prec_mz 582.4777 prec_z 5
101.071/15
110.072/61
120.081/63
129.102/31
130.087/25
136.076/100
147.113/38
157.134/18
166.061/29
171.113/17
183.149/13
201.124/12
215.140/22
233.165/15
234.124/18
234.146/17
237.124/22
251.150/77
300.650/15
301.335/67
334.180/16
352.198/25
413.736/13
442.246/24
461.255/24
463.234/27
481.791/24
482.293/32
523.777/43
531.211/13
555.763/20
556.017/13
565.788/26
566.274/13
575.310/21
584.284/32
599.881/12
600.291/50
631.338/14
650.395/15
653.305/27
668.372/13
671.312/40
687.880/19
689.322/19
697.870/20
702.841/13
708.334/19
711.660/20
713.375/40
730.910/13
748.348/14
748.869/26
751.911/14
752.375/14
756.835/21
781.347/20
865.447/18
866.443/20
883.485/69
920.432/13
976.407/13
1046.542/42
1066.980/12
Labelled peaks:
147.113  y1
463.234  y4
600.291  y5
300.650  y5²⁺
713.375  y6
413.736  y7²⁺
883.485  y8
442.246  y8²⁺
1046.542  y9
523.777  y9²⁺
708.334  y19³⁺
251.150  b2
352.198  b3
689.322  b6
129.102  y1-H2O
130.087  y1-NH3
584.284  b5-H2O
671.312  b6-H2O
171.113  int. GL
201.124  int. SL
101.071  Q immonium
110.072  H immonium
120.081  F immonium
136.076  Y immonium
Likeliest peptide: IHTYSSPTFCDHCGSLLYGLIHQGMK
Confidence: good
Mods: none; Formula: C129H194N34O37S3; Precursor error: +0.5 ppm; Bonds covered: 11 of 25; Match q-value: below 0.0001; From protein: Protein kinase C beta type (Prkcb, P68404); Organism: Mus musculus; Neutral mass: 2907.352 Da; Order not shown by the fragments: I1-H2, Y4-S6, T8-L17, Q23-M25

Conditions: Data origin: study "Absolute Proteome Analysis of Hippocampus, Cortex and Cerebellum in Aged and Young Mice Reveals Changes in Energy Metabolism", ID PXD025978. The analysed material came from Mus musculus. Sample details: strain: C57BL/10J; extract: SDS lysate, MED FASP LysC and trypsin digest. Protein digestion was performed with trypsin. Mass spectrometer Q Exactive HF, fragmentation HCD.